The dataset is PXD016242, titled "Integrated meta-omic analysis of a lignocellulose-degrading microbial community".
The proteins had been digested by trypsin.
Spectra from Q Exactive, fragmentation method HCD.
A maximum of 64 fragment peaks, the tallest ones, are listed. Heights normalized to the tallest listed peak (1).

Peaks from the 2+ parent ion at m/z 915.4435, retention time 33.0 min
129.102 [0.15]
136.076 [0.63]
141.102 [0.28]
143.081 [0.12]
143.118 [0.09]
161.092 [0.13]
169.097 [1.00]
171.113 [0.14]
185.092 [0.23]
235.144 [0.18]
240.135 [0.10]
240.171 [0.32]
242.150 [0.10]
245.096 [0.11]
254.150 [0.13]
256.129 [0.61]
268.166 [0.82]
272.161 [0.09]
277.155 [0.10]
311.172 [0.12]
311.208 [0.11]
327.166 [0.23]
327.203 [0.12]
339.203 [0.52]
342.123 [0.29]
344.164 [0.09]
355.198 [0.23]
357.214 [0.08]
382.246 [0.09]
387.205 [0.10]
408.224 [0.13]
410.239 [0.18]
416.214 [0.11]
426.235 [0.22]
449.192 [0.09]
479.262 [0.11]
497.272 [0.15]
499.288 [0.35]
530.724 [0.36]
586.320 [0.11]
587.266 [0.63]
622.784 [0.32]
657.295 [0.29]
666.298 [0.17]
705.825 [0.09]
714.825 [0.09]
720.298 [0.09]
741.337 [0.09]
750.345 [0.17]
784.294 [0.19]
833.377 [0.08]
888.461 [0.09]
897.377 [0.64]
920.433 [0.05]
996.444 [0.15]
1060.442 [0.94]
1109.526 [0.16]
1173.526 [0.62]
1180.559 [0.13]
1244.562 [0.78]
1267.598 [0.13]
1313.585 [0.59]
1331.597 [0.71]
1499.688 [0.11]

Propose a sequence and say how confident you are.
M(+15.99)GHPESEIYLASPAVAAA
Certainty: 90%
Other possibilities: MGH(+15.99)PESEIYLASPAVAAA (5%)
Positional isomers that this scan does not fully resolve.

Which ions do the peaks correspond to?
PA internal (169.10), b9 (1060.44), PAV internal (268.17), b11 (1244.56), b12 (1331.60), b8 (897.38), imm(Y) (136.08), b10 2+ (587.27), b10 (1173.53), ASP internal (256.13), b12-H2O (1313.59), PAVA internal (339.20), b9 2+ (530.72), y6 (499.29), b11 2+ (622.78), b12-H2O 2+ (657.30), b3 (342.12), PA-CO internal (141.10), SPAV internal (355.20), ASPA internal (327.17), SP internal (185.09), b7 (784.29), PAVAA internal (410.24), b12 2+ (666.30), b14 2+ (750.35), b10-CH4SO (1109.53), b9-CH4SO (996.44), AV internal (171.11), b11-CH4SO (1180.56), LAS-H2O internal (254.15), y2 (161.09), b12-CH4SO (1267.60), y2-H2O (143.08), b14 (1499.69), y7 (586.32), IY internal (277.16), AVA internal (242.15), AV-CO internal (143.12), b7-CH4SO (720.30), LAS internal (272.16), b13 2+ (714.83), b13-H2O 2+ (705.83), b14-H2O 2+ (741.34), b8-CH4SO (833.38)

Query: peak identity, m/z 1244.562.
Peak at m/z 1244.562, assigned b11: the first 11 residues (MGHPESEIYLA), charge 1+.

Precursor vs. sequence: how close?
A theoretical m/z of 915.4406 puts the error at +3.2 ppm.

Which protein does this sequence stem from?
3-isopropylmalate dehydratase large subunit (leuC, A3DHI4, Acetivibrio thermocellus), residues 389 to 406.

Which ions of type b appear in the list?
b3, b7, b8, b9, b10, b11, b12, b13 and b14.